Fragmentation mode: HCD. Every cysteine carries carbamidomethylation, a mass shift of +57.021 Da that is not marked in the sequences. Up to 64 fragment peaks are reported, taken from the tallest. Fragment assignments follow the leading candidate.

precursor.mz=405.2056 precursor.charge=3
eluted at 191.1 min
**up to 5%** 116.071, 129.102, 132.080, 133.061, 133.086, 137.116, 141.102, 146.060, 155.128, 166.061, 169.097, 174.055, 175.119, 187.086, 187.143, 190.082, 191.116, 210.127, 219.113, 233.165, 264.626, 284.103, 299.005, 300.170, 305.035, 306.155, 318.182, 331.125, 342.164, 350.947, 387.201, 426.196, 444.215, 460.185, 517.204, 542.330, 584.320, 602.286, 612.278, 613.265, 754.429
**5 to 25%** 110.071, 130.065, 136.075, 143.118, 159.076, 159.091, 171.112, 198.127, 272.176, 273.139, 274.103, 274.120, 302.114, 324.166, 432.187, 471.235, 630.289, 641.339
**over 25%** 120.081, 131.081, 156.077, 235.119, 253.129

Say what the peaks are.
253.129: y2; 156.077: y1; 120.081: Imm-F; 235.119: y2-H2O; 131.081: a2; 159.091: Imm-W; 471.235: y4; 159.076: b2; 324.166: y3; 110.071: Imm-H; 143.118: internal LG-CO; 302.114: internal DW; 641.339: y6; 274.103: b3; 272.176: internal WL-CO; 630.289: b6; 274.120: internal DW-CO; 171.112: internal LG; 432.187: a4; 219.113: internal FA; 612.278: b6-H2O; 191.116: internal FA-CO; 318.182: internal GLF; 584.320: y5; 460.185: b4; 300.170: internal WL; 306.155: y3-H2O; 754.429: y7; 141.102: internal AP-CO; 169.097: internal AP

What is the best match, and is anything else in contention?
SADWLGLFAPH (prob. 99%)

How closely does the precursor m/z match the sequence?
By calculation the m/z is 405.2049, which means an error of +1.8 ppm.